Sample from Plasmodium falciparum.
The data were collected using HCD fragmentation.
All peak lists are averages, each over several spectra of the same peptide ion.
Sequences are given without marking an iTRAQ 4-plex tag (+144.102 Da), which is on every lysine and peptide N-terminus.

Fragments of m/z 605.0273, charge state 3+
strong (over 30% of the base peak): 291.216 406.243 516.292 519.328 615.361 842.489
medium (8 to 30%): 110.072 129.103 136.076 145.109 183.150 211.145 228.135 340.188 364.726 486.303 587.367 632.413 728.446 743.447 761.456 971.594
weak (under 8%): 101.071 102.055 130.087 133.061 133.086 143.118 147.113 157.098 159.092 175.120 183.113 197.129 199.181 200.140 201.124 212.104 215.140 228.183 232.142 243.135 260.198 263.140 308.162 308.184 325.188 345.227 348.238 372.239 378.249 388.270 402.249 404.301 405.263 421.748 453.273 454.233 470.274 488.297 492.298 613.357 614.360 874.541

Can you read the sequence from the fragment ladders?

With a charge of 3+, the precursor at m/z 605.0273 amounts to 1812.060 Da as a neutral molecule.

Take water plus a proton (19.018) as the start and read the y series from the C-terminus:
y1 291.216: +272.198 = K(+144.10)
y2 406.243: +115.027 = D
y3 519.328: +113.085 = L/I
y4 632.413: +113.085 = L/I
y5 761.456: +129.043 = E
y6 874.541: +113.085 = L/I
y7 971.594: +97.053 = P
Difference between MH+ and the last y ion: 841.47 = an open gap

The b series goes from the N-terminus, and its starting value is a proton (1.007):
b1 232.142: +231.135 = S with the terminal +144.10
b2 345.227: +113.085 = L/I
b3 402.249: +57.022 = G
b4 516.292: +114.043 = N
b5 615.361: +99.069 = V
b6 728.446: +113.085 = L/I
b7 842.489: +114.043 = N

Peptide match SLGNVINPLEIIDK; calc. mass 1812.060 Da. Caveat: nothing in these steps tells L from I.

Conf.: near certain
Fragment ions:
102.055	E immonium
145.109	tag ion
183.150	PL-CO internal
200.140	IN-CO internal
211.145	PL internal
212.104	NP internal
215.140	LE-CO internal
228.135	IN internal
232.142	b1
243.135	LE internal
291.216	y1
325.188	INP internal
340.188	PLE internal
345.227	b2
402.249	b3
406.243	y2
453.273	PLEI internal
454.233	NPLE internal
486.303	y7 2+
488.297	a4
516.292	b4
519.328	y3
587.367	a5
615.361	b5
632.413	y4
728.446	b6
743.447	y5-H2O
761.456	y5
842.489	b7
874.541	y6
971.594	y7